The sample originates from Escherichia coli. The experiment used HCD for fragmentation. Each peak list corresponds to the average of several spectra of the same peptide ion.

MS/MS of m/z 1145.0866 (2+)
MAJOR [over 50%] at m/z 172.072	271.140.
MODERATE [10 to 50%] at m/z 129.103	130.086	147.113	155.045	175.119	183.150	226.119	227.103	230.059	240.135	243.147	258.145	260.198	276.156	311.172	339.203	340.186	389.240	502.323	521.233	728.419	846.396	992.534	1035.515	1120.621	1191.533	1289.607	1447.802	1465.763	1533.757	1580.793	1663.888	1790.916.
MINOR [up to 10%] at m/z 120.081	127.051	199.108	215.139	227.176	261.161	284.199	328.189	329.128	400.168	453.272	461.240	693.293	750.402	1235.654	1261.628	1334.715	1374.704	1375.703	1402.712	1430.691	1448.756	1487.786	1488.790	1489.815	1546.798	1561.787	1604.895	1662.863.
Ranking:
1) GNVIDPLDMVDGISLPELLEK and a sodium ion in place of a proton (+21.982 Da), position not fixed by the fragments [very strong, 99%]
Source protein: Valine--tRNA ligase (valS, P07118)
Residues: 560-580
Protein's organism: Escherichia coli
Peak annotations:
129.103 → y1-H2O
130.086 → y1-NH3
147.113 → y1
155.045 → b2-NH3
172.072 → b2
227.176 → internal LL
243.147 → a3
258.145 → y2-H2O
271.140 → b3
276.156 → y2
328.189 → internal VID
389.240 → y3
502.323 → y4
750.402 → y6
1120.621 → y10
1235.654 → y11
1334.715 → y12
1465.763 → y13
1580.793 → y14
1790.916 → y16